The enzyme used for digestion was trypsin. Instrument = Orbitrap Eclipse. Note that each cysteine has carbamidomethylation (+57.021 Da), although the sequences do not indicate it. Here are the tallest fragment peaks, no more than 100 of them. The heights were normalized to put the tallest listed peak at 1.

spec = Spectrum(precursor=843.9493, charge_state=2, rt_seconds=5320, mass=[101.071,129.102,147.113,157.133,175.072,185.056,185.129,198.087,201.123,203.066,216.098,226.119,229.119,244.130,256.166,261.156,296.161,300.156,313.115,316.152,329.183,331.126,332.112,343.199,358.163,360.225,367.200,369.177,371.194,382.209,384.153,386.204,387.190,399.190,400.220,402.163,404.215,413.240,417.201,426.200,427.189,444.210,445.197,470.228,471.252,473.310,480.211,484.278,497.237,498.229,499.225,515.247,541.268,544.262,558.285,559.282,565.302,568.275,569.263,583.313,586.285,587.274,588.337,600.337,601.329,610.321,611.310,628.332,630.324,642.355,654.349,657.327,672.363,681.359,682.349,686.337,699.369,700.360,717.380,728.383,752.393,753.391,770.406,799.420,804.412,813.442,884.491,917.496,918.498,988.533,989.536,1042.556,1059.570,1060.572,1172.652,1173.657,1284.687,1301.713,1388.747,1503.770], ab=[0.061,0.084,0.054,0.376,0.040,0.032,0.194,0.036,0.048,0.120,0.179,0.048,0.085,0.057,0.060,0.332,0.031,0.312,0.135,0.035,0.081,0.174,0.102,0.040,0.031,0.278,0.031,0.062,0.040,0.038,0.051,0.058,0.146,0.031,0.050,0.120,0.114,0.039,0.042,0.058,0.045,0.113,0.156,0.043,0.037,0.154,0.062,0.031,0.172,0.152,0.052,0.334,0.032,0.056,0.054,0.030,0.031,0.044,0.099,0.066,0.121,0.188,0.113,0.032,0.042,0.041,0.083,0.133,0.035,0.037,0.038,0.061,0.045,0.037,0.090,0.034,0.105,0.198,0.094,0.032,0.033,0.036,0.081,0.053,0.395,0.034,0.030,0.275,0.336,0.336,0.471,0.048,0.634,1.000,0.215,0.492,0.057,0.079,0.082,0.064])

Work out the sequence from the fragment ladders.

A neutral mass of 1685.884 Da follows from the precursor at m/z 843.9493 with charge 2+.

Here is the y series, read from the C-terminus and starting from water plus a proton (19.018):
y1 147.113: +128.095 = K
y2 261.156: +114.043 = N
y3 360.225: +99.069 = V
y4 473.310: +113.085 = L/I
y5 588.337: +115.027 = D
y6 717.380: +129.043 = a gap consistent with E
y7 804.412: +87.032 = S
y8 917.496: +113.084 = L/I
y9 988.533: +71.037 = A
y10 1059.570: +71.037 = A
y11 1172.652: +113.082 = L/I
Between the last y ion and the whole peptide (MH+): 514.24 = a stretch of undetermined residues

The b series goes from the N-terminus, and its starting value is a proton (1.007):
b2 185.129: +184.122 = maybe A + L/I; order not shown
b3 300.156: +115.027 = D
b4 387.190: +87.034 = S
b5 515.247: +128.057 = Q
b6 628.332: +113.085 = L/I
b7 699.369: +71.037 = A
b8 770.406: +71.037 = A

These steps get as far as [gap 184.122]DSQLAALS[gap 129.043]DLVNK, leaving the gaps open. L is written for L/I.

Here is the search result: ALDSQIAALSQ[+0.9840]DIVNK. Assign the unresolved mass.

184.122 Da is AL, whose residues add up to 184.121.
129.043 Da is Q[+0.9840], whose residues add up to 129.043.
Its calculated mass is 1685.884 Da, and the precursor gives 1685.884.

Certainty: near certain, 99%
Ion assignments: 101.071 is immonium Q; 129.102 is y1-H2O; 147.113 is y1; 157.133 is a2; 175.072 is internal-DS-CO; 185.056 is internal-DS-H2O; 185.129 is b2; 198.087 is internal-SQ-H2O; 201.123 is internal-LS; 203.066 is internal-DS; 216.098 is internal-SQ; 229.119 is internal-LD; 244.130 is y2-NH3; 256.166 is internal-IAA; 261.156 is y2; 300.156 is b3; 313.115 is internal-DSQ-H2O; 316.152 is internal-LDS; 329.183 is internal-SQI; 331.126 is internal-DSQ; 332.112 is internal-SQ[+0.9840]D; 343.199 is y3-NH3; 358.163 is internal-Q[+0.9840]DI; 360.225 is y3; 369.177 is b4-H2O; 387.190 is b4; 400.220 is internal-SQIA; 444.210 is internal-LDSQ; 445.197 is internal-LSQ[+0.9840]D; 473.310 is y4; 497.237 is b5-H2O; 515.247 is b5; 588.337 is y5; 600.337 is a6; 610.321 is b6-H2O; 611.310 is b6-NH3; 628.332 is b6; 681.359 is b7-H2O; 682.349 is b7-NH3; 699.369 is b7; 700.360 is y6-NH3; 717.380 is y6; 752.393 is b8-H2O; 770.406 is b8; 799.420 is y15-H2O^2; 804.412 is y7; 917.496 is y8; 988.533 is y9; 1059.570 is y10; 1172.652 is y11